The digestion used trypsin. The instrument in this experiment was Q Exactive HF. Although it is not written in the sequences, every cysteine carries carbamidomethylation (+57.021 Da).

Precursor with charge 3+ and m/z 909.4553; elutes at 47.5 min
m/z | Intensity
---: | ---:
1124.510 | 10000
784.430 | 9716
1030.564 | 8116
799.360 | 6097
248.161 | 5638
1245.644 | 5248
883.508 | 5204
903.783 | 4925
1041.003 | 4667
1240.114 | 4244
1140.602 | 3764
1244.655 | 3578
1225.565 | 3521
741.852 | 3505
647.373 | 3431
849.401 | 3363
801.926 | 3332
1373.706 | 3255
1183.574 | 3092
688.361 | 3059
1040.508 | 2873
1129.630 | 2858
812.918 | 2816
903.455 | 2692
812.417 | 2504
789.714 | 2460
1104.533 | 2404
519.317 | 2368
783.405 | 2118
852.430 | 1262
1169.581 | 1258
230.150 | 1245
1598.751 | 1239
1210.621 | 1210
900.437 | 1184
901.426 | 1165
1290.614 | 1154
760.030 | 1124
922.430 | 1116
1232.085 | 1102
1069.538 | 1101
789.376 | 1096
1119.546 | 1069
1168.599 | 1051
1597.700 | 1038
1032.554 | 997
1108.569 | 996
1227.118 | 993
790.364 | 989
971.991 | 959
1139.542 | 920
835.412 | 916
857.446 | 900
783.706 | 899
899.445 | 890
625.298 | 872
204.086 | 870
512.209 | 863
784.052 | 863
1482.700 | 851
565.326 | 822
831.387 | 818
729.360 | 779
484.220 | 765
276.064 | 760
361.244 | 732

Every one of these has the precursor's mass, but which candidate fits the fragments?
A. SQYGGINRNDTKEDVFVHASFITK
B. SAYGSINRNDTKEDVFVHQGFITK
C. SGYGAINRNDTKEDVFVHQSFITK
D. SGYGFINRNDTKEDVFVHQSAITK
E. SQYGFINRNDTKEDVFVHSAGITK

(D)

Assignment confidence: near certain, 99%
Marked peaks:
  230.15 y2-H2O+
  248.16 y2+
  361.24 y3+
  484.22 a5+
  512.21 b5+
  519.32 y5+
  565.33 y10++
  625.30 b6+
  647.37 y6+
  741.85 b13++
  784.43 y7+
  790.36 b14-H2O++
  799.36 b14++
  801.93 y14++
  883.51 y8+
  903.46 parent-H2O+++
  903.78 parent-NH3+++
  922.43 b16++
  1030.56 y9+
  1040.51 b18++
  1041.00 b18++ M+1
  1104.53 b19++
  1124.51 b10+
  1129.63 y10+
  1139.54 b20-NH3++
  1183.57 b21++
  1225.57 b11+
  1240.11 b22++
  1244.66 y11+
  1290.61 b23++
  1373.71 y12+
  1482.70 b13+
  1597.70 b14+